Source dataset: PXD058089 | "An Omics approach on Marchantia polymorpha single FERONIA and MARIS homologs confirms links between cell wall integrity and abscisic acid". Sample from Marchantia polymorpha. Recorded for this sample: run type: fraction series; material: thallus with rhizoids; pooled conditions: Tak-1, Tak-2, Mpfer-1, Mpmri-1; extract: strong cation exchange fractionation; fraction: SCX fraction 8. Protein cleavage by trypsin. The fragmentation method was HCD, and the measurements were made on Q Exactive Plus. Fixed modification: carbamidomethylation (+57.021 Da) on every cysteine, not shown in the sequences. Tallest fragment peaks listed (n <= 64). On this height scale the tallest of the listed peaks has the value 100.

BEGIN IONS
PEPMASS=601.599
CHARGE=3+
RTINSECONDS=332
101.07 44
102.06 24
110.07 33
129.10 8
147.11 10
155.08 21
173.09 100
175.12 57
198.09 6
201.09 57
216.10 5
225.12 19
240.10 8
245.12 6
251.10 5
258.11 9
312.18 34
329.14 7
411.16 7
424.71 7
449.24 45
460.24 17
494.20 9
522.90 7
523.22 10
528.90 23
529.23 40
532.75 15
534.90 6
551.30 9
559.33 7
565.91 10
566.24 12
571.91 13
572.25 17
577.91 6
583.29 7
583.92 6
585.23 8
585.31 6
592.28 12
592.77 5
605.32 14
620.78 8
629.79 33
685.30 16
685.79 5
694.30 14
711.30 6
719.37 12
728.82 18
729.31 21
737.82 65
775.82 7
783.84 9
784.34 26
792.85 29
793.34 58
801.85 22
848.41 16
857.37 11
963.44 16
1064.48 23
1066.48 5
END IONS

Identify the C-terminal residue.
R = arginine.

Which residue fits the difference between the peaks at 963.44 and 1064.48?
Difference 101.04, in line with threonine (T) (residue mass 101.05).

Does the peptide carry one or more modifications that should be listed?
No, none.

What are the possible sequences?
AEQSEGHTDENGVHHR
Estimated probability: 99%

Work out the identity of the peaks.
immonium Q at 101.07 | immonium E at 102.06 | immonium H at 110.07 | a2 at 173.09 | y1 at 175.12 | QS-H2O internal at 198.09 | b2 at 201.09 | QS internal at 216.10 | y3++ at 225.12 | EQ-H2O internal at 240.10 | EQ internal at 258.11 | y2 at 312.18 | b3 at 329.14 | SEGH internal at 411.16 | y7++ at 424.71 | y3 at 449.24 | y9++ at 532.75 | y14+++ at 534.90 | y10-H2O++ at 592.28 | y10-NH3++ at 592.77 | y5 at 605.32 | y11-H2O++ at 620.78 | y11++ at 629.79 | y12-H2O++ at 685.30 | y12-NH3++ at 685.79 | y12++ at 694.30 | y6 at 719.37 | y13-H2O++ at 728.82 | y13-NH3++ at 729.31 | y13++ at 737.82 | y14-H2O++ at 792.85 | y14-NH3++ at 793.34 | y14++ at 801.85 | y7 at 848.41 | y15-H2O++ at 857.37 | y8 at 963.44 | y9 at 1064.48